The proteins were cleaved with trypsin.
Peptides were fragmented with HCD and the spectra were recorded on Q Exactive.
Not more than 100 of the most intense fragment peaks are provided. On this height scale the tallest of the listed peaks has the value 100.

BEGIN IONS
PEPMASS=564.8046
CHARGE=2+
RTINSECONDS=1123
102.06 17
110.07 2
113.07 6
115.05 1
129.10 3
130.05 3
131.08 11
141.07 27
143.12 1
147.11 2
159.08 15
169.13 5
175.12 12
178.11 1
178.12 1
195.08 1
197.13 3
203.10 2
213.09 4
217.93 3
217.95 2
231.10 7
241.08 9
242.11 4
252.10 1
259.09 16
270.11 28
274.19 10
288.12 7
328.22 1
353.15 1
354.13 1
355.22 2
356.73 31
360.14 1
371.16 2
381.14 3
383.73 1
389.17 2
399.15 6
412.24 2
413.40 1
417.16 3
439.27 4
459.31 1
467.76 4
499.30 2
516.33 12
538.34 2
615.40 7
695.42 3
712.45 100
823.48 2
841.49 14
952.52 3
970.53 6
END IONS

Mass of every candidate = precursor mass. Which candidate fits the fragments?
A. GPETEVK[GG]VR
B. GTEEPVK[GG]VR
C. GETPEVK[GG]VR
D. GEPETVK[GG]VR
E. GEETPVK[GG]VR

(B)
In terms of matched b and y ions, the counts are 4 for A, 11 for B, 6 for C, 4 for D and 7 for E.

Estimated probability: 99%
Ion assignments: 102.06 [immonium E]; 131.08 [a2]; 141.07 [b2-H2O]; 159.08 [b2]; 169.13 [int(PV-CO)]; 175.12 [y1]; 197.13 [int(PV)]; 203.10 [int(TE-CO)]; 213.09 [int(TE-H2O)]; 231.10 [int(TE)]; 241.08 [int(EE-H2O)]; 259.09 [int(EE)]; 270.11 [b3-H2O]; 274.19 [y2]; 288.12 [b3]; 356.73 [y5++]; 360.14 [int(TEE)]; 389.17 [a4]; 399.15 [b4-H2O]; 412.24 [y6-H2O++]; 417.16 [b4]; 439.27 [int(PVK[GG])]; 499.30 [y3-NH3]; 516.33 [y3]; 538.34 [int(PVK[GG]V)]; 615.40 [y4]; 695.42 [y5-NH3]; 712.45 [y5]; 823.48 [y6-H2O]; 841.49 [y6]; 952.52 [y7-H2O]; 970.53 [y7]